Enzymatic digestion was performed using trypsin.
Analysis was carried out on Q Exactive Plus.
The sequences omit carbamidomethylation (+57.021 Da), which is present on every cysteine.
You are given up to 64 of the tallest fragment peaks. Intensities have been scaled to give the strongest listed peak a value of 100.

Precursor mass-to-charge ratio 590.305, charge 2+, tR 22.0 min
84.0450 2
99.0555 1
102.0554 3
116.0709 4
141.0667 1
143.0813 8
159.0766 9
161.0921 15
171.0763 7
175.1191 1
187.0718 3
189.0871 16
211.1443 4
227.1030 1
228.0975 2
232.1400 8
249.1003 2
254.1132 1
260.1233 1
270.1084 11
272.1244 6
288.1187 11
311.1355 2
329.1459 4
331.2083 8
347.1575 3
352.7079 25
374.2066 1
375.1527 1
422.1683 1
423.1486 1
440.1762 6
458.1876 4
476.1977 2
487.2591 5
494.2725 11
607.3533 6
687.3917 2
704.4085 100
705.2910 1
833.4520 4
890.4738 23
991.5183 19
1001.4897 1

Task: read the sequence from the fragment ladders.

Since the precursor at m/z 590.305 has charge 2+, its neutral mass is 1178.595 Da.

The y ladder begins at 19.018 (water plus a proton) and is read from the C-terminus:
y1 175.1191: +156.1013 = R
y2 232.1400: +57.0209 = G
y3 331.2083: +99.0683 = V
y4 494.2725: +163.0642 = Y
y5 607.3533: +113.0808 = L/I
y6 704.4085: +97.0552 = P
y7 833.4520: +129.0435 = E
y8 890.4738: +57.0218 = G
y9 991.5183: +101.0445 = T
From the end of the y ladder to the whole peptide (MH+): 188.08 = tentatively S + T, order unknown

Starting from a proton (1.007), the b series reads from the N-terminus:
b2 189.0871: +188.0798 = tentatively G + M, or S + T, order unknown
b4 347.1575: +158.0704 = tentatively A + S, or G + T, order unknown
b5 476.1977: +129.0402 = E

Reading, N- to C-terminus: <gap 188.0798>TGEPLYVGR (unresolved stretches are given as masses). I and L are not distinguished.

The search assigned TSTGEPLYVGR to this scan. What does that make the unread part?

- TS: calculated 188.080, observed 188.0798
Total: 1178.593 Da calculated, 1178.595 Da from the precursor.

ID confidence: 99%
Fragment annotation: 704.4085 y6 | 352.7079 y6++ | 890.4738 y8 | 991.5183 y9 | 189.0871 b2 | 161.0921 a2 | 288.1187 internal-TGE | 494.2725 y4 | 270.1084 internal-TGE-H2O | 159.0766 internal-TG | 232.1400 y2 | 331.2083 y3 | 171.0763 b2-H2O | 272.1244 b3-H2O | 607.3533 y5 | 487.2591 y9-H2O++ | 211.1443 internal-PL | 833.4520 y7 | 329.1459 b4-H2O | 458.1876 b5-H2O | 187.0718 internal-GE | 102.0554 imm(E) | 347.1575 b4 | 84.0450 imm(E-H2O) | 476.1977 b5 | 175.1191 y1 | 374.2066 internal-PLY | 227.1030 internal-EP | 141.0667 internal-TG-H2O | 375.1527 internal-STGE